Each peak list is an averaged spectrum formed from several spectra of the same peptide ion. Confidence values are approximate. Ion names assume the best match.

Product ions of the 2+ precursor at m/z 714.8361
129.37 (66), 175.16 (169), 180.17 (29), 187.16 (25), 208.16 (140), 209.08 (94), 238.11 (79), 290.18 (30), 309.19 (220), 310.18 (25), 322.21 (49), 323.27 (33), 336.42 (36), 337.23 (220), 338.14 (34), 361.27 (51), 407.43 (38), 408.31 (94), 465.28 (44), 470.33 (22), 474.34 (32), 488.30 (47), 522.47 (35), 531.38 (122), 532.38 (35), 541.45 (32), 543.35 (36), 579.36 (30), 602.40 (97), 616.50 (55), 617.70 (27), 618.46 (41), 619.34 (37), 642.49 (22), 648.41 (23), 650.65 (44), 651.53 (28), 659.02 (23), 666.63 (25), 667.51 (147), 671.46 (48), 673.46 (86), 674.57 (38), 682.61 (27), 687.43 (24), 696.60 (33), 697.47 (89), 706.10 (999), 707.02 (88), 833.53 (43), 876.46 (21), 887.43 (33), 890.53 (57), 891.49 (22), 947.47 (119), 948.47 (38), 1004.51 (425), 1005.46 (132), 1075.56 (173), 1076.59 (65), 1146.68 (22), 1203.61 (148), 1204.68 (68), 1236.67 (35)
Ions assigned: y1 175.16; y2 290.18; y3 361.27; y4 474.34; y5 531.38; y6 602.40; y7 673.46; y8 833.53; y9 890.53; y10 947.47; y11 1004.51; y12 1075.56; y13 1146.68; y14 1203.61; b2-H2O 208.16; b4-NH3 337.23; b6-NH3 465.28; b8-NH3 579.36; b15-H2O 1236.67; b5-NH3 or y8-H2O^2 408.31; precursor-H2O^2 706.10; y5 13C 532.38; y7 13C 674.57; y9 13C 891.49; y10 13C 948.47; y11 13C 1005.46; y12 13C 1076.59; y14 13C 1204.68
Candidate: QPGAAGGGC(cam)AAGLADR
Probability correct: 99%
Modifications: carbamidomethylation on C9
Elemental formula: C56H93N21O21S
Matched intensity: 67%
Residues the ladder does not order: Q1-P2

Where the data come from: The sample derives from Zea mays. Precursor fragmentation: HCD. Low-resolution MS/MS; allow 0.5 m/z on fragment masses.